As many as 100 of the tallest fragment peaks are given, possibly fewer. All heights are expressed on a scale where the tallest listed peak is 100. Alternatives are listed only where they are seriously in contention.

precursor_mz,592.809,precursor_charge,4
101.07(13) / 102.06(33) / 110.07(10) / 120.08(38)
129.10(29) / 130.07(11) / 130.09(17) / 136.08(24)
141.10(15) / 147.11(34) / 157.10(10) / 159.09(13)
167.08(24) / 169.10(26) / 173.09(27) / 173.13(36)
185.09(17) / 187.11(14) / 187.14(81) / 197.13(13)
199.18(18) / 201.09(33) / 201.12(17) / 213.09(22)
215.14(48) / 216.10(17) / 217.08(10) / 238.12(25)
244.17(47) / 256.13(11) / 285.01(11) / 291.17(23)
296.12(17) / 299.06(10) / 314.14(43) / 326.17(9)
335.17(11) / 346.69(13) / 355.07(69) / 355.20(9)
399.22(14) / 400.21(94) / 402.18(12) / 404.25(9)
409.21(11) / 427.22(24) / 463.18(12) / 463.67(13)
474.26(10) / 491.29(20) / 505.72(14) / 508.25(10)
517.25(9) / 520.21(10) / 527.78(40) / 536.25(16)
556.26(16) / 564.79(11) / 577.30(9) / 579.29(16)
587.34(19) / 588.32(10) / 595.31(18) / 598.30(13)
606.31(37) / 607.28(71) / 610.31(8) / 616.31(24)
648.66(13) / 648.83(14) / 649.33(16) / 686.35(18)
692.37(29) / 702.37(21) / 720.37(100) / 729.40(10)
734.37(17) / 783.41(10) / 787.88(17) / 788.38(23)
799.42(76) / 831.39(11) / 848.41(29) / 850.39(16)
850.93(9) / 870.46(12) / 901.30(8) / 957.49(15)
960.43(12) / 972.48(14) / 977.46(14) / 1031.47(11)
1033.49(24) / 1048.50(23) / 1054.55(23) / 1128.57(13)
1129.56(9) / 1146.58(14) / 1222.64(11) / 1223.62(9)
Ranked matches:
1. YRSEALPTDLPAPSAPDLTEPK, secure, 99%
Mods: none
Chemical formula: C105H166N26O36
Bonds covered: 15 of 21
Protein match: Glucosidase 2 subunit beta (PRKCSH, P14314)
Position in protein: 280-301
Organism: Homo sapiens
Neutral mass: 2367.207 Da
Stretches of unproven order: Y1-E4, T8-D9, P11-A12, L18-T19
Annotation: 102.06 (immonium E) | 129.10 (y1-H2O) | 130.09 (y1-NH3) | 136.08 (immonium Y) | 147.11 (y1) | 187.11 (y3^2) | 238.12 (internal APS-H2O) | 244.17 (y2) | 256.13 (internal APS) | 296.12 (internal PTD-H2O) | 314.14 (internal PTD) | 326.17 (internal DLP) | 355.20 (y3-H2O) | 400.21 (y7^2) | 409.21 (b7^2) | 427.22 (y8-NH3^2) | 508.25 (b9-H2O^2) | 517.25 (b9^2) | 527.78 (y10^2) | 536.25 (b4) | 556.26 (internal PDLTE) | 564.79 (b10-H2O^2) | 579.29 (a5) | 587.34 (y5) | 595.31 (internal PTDLPA) | 607.28 (b5) | 648.83 (b12-H2O^2) | 649.33 (b12-NH3^2) | 692.37 (a6) | 702.37 (y6) | 720.37 (b6) | 799.42 (y7) | 870.46 (y8) | 957.49 (y9) | 1033.49 (b9) | 1054.55 (y10) | 1128.57 (b10-H2O) | 1129.56 (b10-NH3) | 1146.58 (b10) | 1222.64 (y12)

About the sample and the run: Species of origin: Homo sapiens. Sample conditions: material: colorectal tissue, microdissected cells (FFPE); clinical group: cancer. Enzyme used for proteolysis: trypsin. The peptide ions were fragmented by HCD.